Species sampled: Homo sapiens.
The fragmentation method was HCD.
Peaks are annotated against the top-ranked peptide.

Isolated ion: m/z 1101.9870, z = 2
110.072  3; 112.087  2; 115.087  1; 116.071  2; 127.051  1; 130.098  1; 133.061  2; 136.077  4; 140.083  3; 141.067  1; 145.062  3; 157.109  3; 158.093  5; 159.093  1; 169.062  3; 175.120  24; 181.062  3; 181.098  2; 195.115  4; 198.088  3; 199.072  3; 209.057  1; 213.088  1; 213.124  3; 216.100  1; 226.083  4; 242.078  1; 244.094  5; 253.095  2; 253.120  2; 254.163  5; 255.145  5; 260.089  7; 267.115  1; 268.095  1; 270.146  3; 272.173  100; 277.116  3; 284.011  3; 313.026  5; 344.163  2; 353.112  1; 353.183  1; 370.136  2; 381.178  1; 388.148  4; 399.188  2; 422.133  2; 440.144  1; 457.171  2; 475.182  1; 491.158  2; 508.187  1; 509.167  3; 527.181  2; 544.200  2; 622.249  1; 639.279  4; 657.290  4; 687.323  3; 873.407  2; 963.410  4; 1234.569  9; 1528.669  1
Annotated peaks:
m/z 175.120: y1
m/z 272.173: y2
m/z 687.323: y5
m/z 873.407: y6
m/z 1234.569: y9
m/z 1528.669: y11
m/z 145.062: b2
m/z 260.089: b3
m/z 388.148: b4
m/z 475.182: b5
m/z 157.109: y1-H2O
m/z 158.093: y1-NH3
m/z 254.163: y2-H2O
m/z 255.145: y2-NH3
m/z 127.051: b2-H2O
m/z 242.078: b3-H2O
m/z 370.136: b4-H2O
m/z 457.171: b5-H2O
m/z 544.200: b6-H2O
m/z 657.290: b7-H2O
m/z 198.088: internal QS-H2O
m/z 213.088: internal DP
m/z 216.100: internal QS
m/z 244.094: internal N[Deamidated]Q
m/z 253.095: internal HD
m/z 110.072: Imm-H
m/z 112.087: Imm-R-NH3
m/z 136.077: Imm-Y
m/z 159.093: Imm-W
Interpretation: SGN[Deamidated]QSSIMYPTYWYHDPR (98%)
Formula: C99H135N25O31S | Theoretical neutral mass: 2201.9477 Da | Matched intensity: 72% | Bonds covered: 10 of 17